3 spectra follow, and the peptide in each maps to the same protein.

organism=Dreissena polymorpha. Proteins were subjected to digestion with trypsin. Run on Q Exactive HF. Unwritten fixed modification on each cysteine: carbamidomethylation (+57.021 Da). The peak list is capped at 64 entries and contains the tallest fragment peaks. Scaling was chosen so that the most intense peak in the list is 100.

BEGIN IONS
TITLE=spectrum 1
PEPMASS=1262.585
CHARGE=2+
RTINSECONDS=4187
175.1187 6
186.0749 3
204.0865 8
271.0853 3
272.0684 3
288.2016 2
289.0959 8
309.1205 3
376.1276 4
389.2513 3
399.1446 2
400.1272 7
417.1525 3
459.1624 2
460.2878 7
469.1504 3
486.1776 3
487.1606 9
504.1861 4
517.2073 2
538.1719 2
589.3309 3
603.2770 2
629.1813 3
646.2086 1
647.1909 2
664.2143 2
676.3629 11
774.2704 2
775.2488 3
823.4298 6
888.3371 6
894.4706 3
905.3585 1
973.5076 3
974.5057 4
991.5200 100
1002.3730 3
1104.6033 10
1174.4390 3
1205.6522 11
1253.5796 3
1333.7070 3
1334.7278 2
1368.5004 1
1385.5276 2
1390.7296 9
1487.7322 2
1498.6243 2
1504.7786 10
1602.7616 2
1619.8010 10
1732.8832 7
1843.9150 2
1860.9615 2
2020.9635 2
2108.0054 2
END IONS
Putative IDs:
- QCQSCQLDNGQTIPAFSEATLR (prob. 0.99)
Fragment annotation: 175.1187 is y1 | 271.0853 is b2-H2O | 272.0684 is b2-NH3 | 288.2016 is y2 | 289.0959 is b2 | 376.1276 is int CQS | 389.2513 is y3 | 399.1446 is b3-H2O | 400.1272 is b3-NH3 | 417.1525 is b3 | 460.2878 is y4 | 486.1776 is b4-H2O | 487.1606 is b4-NH3 | 504.1861 is b4 | 517.2073 is int CQLD | 589.3309 is y5 | 603.2770 is int PAFSEA | 646.2086 is b5-H2O | 647.1909 is b5-NH3 | 664.2143 is b5 | 676.3629 is y6 | 774.2704 is b6-H2O | 775.2488 is b6-NH3 | 823.4298 is y7 | 888.3371 is b7-NH3 | 894.4706 is y8 | 905.3585 is b7 | 973.5076 is y9-H2O | 974.5057 is y9-H2O M+1 | 991.5200 is y9 | 1002.3730 is b8-H2O | 1104.6033 is y10 | 1205.6522 is y11 | 1253.5796 is parent-H2O(2+) | 1333.7070 is y12 | 1390.7296 is y13 | 1504.7786 is y14 | 1602.7616 is y15-NH3 | 1619.8010 is y15 | 1732.8832 is y16 | 1843.9150 is y17-NH3 | 2020.9635 is y18 | 2108.0054 is y19

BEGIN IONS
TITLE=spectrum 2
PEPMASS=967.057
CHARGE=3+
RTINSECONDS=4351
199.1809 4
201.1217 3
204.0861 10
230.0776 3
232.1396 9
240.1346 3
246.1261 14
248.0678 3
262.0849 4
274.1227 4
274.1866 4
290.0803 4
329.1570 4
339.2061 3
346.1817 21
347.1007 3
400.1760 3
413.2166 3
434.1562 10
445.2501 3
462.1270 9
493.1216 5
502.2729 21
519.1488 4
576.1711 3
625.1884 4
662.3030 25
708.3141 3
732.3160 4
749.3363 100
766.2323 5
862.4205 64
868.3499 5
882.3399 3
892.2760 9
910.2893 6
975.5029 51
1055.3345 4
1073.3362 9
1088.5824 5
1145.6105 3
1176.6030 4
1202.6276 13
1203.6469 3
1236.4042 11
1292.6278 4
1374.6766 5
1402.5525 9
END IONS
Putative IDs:
- CLCGCDGSYYCEGDGGLLISCGVNGR (prob. 0.99)
Fragment annotation: 201.1217 is int IS | 230.0776 is int GDG | 232.1396 is y2 | 246.1261 is a2 | 248.0678 is int SC | 262.0849 is int CE-CO | 274.1227 is b2 | 290.0803 is int CE | 329.1570 is y3-NH3 | 346.1817 is y3 | 347.1007 is int CEG | 434.1562 is b3 | 445.2501 is y4 | 462.1270 is int CEGD | 502.2729 is y5 | 662.3030 is y6 | 732.3160 is y7-NH3 | 749.3363 is y7 | 766.2323 is b6 | 862.4205 is y8 | 892.2760 is b8-H2O | 910.2893 is b8 | 975.5029 is y9 | 1055.3345 is b9-H2O | 1073.3362 is b9 | 1088.5824 is y10 | 1145.6105 is y11 | 1202.6276 is y12 | 1236.4042 is b10 | 1374.6766 is y14

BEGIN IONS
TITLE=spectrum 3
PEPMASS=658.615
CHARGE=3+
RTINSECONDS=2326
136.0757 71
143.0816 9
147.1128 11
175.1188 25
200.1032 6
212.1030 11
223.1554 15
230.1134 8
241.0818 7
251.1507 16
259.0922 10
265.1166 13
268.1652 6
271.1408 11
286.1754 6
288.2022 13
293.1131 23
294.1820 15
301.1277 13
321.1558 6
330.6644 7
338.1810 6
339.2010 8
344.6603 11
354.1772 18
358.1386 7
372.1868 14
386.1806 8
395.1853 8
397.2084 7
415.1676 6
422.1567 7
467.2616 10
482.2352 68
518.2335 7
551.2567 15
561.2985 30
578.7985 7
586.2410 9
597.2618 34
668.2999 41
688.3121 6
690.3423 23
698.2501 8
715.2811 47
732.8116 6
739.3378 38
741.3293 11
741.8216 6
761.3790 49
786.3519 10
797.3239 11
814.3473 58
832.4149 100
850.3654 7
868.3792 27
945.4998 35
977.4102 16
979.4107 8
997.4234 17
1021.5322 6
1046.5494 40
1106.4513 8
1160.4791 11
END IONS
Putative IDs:
- HYNNGEVYEEAADGSYR (prob. 0.99)
Fragment annotation: 136.0757 is Imm-Y | 175.1188 is y1 | 241.0818 is int EE-H2O | 259.0922 is int EE | 265.1166 is int YE-CO | 293.1131 is int YE | 301.1277 is b2 | 321.1558 is y2-NH3 | 338.1810 is y2 | 358.1386 is b6(2+) | 415.1676 is b3 | 422.1567 is int YEE | 482.2352 is y4 | 586.2410 is b5 | 597.2618 is y5 | 668.2999 is y6 | 698.2501 is b6-NH3 | 715.2811 is b6 | 739.3378 is y7 | 786.3519 is a7 | 797.3239 is b7-NH3 | 814.3473 is b7 | 850.3654 is y8-H2O | 868.3792 is y8 | 977.4102 is b8 | 979.4107 is y9-H2O | 997.4234 is y9 | 1106.4513 is b9 | 1160.4791 is y10
Apparently also in the isolation window: AAQTLAAEGSEIR (2+), giving 143.0816 is b2 | 271.1408 is b3 | 288.2022 is y2 | 372.1868 is b4 | 561.2985 is y5 | 690.3423 is y6 | 761.3790 is y7 | 832.4149 is y8 | 945.4998 is y9 | 1046.5494 is y10

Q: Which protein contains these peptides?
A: Uncharacterized protein (DPMN_031324, A0A9D4RH80).